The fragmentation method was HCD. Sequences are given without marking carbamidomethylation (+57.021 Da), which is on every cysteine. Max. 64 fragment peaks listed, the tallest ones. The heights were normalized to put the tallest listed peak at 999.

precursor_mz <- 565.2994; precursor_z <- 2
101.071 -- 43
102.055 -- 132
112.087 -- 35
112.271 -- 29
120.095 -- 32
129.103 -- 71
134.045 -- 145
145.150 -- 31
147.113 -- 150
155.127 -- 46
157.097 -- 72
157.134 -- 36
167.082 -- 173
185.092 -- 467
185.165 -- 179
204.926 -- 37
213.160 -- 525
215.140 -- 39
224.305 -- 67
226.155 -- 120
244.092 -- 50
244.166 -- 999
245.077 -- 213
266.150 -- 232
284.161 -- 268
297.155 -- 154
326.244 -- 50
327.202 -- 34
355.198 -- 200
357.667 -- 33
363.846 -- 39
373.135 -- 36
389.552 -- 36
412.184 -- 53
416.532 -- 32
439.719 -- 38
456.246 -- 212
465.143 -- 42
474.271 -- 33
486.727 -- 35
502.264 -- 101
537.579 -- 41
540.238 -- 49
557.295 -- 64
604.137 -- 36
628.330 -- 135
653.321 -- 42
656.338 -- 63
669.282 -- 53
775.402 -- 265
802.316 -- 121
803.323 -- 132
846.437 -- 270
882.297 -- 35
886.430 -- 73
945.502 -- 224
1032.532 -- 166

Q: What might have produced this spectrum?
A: {"PSVAFATPDPK": "99%"}

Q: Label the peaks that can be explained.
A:
244.166 → y2
185.092 → b2
846.437 → y8
284.161 → b3
775.402 → y7
266.150 → b3-H2O
945.502 → y9
456.246 → y4
355.198 → b4
167.082 → b2-H2O
1032.532 → y10
147.113 → y1
628.330 → y6
226.155 → y2-H2O
502.264 → b5
886.430 → b9
157.097 → a2
129.103 → y1-H2O
557.295 → y5
656.338 → b7-H2O
327.202 → a4
474.271 → a5

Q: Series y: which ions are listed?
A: y1, y2, y4, y5, y6, y7, y8, y9 and y10.

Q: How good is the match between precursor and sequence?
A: The calculated m/z comes out at 565.2980, for an error of +2.4 ppm.